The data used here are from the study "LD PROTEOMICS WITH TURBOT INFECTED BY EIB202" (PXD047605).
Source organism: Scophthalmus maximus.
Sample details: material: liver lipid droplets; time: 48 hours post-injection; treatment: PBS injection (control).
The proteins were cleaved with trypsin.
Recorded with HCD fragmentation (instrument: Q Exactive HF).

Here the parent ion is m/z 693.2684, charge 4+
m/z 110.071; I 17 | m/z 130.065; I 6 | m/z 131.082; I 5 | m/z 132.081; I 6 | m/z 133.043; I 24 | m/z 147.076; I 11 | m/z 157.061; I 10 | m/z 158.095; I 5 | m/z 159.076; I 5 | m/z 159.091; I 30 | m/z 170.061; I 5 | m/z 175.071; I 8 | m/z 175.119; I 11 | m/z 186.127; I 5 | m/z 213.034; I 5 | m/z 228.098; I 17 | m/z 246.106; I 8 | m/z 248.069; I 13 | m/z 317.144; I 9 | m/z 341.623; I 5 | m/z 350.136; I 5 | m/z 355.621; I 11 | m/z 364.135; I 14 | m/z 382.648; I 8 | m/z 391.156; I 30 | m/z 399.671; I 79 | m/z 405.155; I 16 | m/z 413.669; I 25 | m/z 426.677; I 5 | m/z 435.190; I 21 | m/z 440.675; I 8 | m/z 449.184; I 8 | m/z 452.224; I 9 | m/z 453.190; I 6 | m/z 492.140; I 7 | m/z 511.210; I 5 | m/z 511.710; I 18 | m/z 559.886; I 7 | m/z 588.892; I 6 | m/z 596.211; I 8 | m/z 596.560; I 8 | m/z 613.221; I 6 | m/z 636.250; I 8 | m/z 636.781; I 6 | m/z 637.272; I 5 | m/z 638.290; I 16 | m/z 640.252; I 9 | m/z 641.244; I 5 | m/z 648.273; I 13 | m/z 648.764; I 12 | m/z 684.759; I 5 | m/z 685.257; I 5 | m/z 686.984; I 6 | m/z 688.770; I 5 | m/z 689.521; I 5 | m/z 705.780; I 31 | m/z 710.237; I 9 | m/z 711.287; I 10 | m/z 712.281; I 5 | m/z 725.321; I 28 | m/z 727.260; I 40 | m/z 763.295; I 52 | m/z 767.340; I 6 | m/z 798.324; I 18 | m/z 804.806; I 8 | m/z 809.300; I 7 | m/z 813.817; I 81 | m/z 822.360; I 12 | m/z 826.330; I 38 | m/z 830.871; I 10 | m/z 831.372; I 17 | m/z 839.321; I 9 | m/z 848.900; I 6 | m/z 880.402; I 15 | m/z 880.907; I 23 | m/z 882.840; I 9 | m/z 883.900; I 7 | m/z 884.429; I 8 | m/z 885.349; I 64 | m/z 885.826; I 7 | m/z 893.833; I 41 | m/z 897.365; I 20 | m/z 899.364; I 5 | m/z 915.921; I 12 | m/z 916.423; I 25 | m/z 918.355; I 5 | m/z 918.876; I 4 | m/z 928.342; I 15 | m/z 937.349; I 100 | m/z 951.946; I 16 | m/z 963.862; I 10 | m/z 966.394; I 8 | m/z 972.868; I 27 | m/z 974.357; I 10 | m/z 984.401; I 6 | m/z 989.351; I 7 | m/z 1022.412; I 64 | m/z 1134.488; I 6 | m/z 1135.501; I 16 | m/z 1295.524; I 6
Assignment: WEHC[Carbamidomethyl]NVASC[Carbamidomethyl]TDDC[Carbamidomethyl]IHC[Carbamidomethyl]SGENYR, secure
Formula: C110H160N36O41S4
Intensity explained: 61%
Bond coverage: 17 of 21
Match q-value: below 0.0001
Precursor neutral mass: 2769.044 Da
Assignments:
- 110.071: imm(H)
- 131.082: int AS-CO
- 133.043: imm(C(cam))
- 159.076: int AS
- 159.091: imm(W)
- 175.119: y1
- 248.069: int SC[Carbamidomethyl]
- 355.621: b5-NH3++
- 364.135: b5++
- 405.155: b6-NH3++
- 413.669: b6++
- 440.675: b7-NH3++
- 449.184: b7++
- 452.224: y3
- 453.190: b3
- 492.140: int C[Carbamidomethyl]TDD
- 511.210: int HC[Carbamidomethyl]NV
- 511.710: y8++
- 613.221: b4
- 638.290: y5
- 648.273: y10++
- 688.770: parent-H2O++++
- 705.780: y11++
- 710.237: b5-NH3
- 725.321: y6
- 727.260: b5
- 763.295: y12++
- 804.806: y13-H2O++
- 809.300: b6-NH3
- 813.817: y13++
- 826.330: b6
- 885.349: y7
- 893.833: y14++
- 897.365: b7
- 928.342: y15-H2O++
- 937.349: y15++
- 963.862: y16-H2O++
- 966.394: b8-H2O
- 972.868: y16++
- 984.401: b8
- 1022.412: y8
- 1135.501: y9
- 1295.524: y10